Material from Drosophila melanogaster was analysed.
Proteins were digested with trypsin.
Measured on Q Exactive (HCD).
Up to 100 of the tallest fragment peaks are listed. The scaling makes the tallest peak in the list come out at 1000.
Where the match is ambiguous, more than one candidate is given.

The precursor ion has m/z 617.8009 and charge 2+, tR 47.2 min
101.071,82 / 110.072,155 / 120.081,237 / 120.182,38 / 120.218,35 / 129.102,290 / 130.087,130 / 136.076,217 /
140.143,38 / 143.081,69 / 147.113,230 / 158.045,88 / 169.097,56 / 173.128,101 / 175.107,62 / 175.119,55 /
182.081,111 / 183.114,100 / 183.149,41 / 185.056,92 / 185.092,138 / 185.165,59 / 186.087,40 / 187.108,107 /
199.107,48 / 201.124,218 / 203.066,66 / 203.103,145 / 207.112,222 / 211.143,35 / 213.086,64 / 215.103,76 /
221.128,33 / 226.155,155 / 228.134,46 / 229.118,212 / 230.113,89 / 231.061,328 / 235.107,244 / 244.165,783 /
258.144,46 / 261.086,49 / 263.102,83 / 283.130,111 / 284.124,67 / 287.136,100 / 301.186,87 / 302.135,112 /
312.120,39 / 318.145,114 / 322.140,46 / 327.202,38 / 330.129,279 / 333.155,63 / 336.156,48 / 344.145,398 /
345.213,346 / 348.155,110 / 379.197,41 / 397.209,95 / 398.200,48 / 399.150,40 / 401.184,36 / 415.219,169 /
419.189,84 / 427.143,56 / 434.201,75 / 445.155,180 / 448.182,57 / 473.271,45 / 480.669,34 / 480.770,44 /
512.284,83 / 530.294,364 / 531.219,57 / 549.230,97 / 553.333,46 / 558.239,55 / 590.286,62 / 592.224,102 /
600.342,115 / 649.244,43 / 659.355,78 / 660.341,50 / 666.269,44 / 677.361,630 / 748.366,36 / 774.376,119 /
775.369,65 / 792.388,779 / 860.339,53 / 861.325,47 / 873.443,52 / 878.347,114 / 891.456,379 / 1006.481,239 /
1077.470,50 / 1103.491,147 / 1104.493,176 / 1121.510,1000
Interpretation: IN(deam)DVDFGQTPK
Estimated probability: 0.99
Formula: C54H83N13O20 | Calculated mass: 1233.5877 Da | Share of listed intensity explained: 68% | Source protein: Protein piwi (piwi, Q9VKM1) | Species: Drosophila melanogaster | Order not shown by the fragments: none
Ion assignments: 101.07 Q immonium, 120.08 F immonium, 129.10 y1-H2O, 130.09 y1-NH3, 147.11 y1, 186.09 internal-GQ, 187.11 internal-DV-CO, 199.11 internal-TP, 201.12 a2, 203.07 internal-N(deam)D-CO, 215.10 internal-DV, 226.16 y2-H2O, 229.12 b2, 230.11 internal-QT, 231.06 internal-N(deam)D, 235.11 internal-DF-CO, 244.17 y2, 263.10 internal-DF, 287.14 internal-GQT, 327.20 y3-H2O, 330.13 internal-N(deam)DV, 333.16 internal-FGQ, 344.15 b3, 345.21 y3, 419.19 internal-VDFG, 434.20 internal-FGQT, 445.16 internal-N(deam)DVD, 448.18 internal-DFGQ, 473.27 y4, 512.28 y5-H2O, 530.29 y5, 558.24 b5, 659.36 y6-H2O, 677.36 y6, 774.38 y7-H2O, 775.37 y7-NH3, 792.39 y7, 873.44 y8-H2O, 891.46 y8, 1006.48 y9, 1103.49 y10-H2O, 1104.49 y10-NH3, 1121.51 y10